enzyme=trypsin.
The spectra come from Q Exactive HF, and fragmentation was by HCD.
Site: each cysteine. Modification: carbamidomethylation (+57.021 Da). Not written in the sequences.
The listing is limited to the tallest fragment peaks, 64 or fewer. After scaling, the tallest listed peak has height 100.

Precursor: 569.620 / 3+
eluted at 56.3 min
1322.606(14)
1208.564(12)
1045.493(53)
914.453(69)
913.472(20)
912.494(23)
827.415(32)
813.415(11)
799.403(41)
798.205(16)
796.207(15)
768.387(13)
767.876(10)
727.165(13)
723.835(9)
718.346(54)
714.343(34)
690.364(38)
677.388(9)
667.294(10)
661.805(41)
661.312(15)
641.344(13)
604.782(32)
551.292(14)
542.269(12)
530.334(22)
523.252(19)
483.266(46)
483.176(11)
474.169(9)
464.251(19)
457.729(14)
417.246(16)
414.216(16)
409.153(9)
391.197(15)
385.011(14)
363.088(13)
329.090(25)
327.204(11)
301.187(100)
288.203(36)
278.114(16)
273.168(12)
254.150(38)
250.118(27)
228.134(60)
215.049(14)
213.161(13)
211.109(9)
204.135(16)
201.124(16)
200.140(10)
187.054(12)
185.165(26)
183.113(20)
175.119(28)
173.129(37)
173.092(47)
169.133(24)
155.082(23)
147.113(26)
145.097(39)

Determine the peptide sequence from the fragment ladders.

The precursor at m/z 569.620 with charge 3+ has a neutral mass of 1705.838 Da.

From a start of water plus a proton (19.018), the y ions read from the C-terminal end:
y1 175.119: +156.101 = R
y2 288.203: +113.084 = L/I
y3 417.246: +129.043 = a mass that would fit E
y4 530.334: +113.088 = L/I
y5 690.364: +160.030 = C(+57.02)
y6 827.415: +137.051 = H
y7 914.453: +87.038 = S
y8 1045.493: +131.040 = M
y9 1208.564: +163.071 = Y
y10 1322.606: +114.042 = N
From the last y ion up to MH+: 384.24 = an open gap

So far the sequence reads (384.24 Da)NYMSHCL(129.043 Da)LR, with masses in place of the unread parts. L stands for leucine or isoleucine, which have the same mass.

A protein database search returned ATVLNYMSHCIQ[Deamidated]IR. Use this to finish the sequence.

ATVL weighs 384.237, for the gap of 384.24.
Q[Deamidated] weighs 129.043, for the gap of 129.043.
Whole peptide: calculated 1705.828 Da, measured 1705.838.

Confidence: 90%
Interpreted peaks:
- y7, 914.453
- LN internal, 228.134
- y11++, 718.346
- y8, 1045.493
- b2, 173.092
- y10++, 661.805
- a2, 145.097
- y5, 690.364
- b3-H2O, 254.150
- TV-CO internal, 173.129
- y2, 288.203
- y9++, 604.782
- y6, 827.415
- y1, 175.119
- NY-CO internal, 250.118
- VL-CO internal, 185.165
- b2-H2O, 155.082
- y4, 530.334
- TV-H2O internal, 183.113
- y8++, 523.252
- TV internal, 201.124
- y3, 417.246
- y6++, 414.216
- NY internal, 278.114
- LNY internal, 391.197
- y10, 1322.606
- y7++, 457.729
- VL internal, 213.161
- y9, 1208.564
- VLN internal, 327.204
- y12++, 767.876
- LN-CO internal, 200.140
- NYM internal, 409.153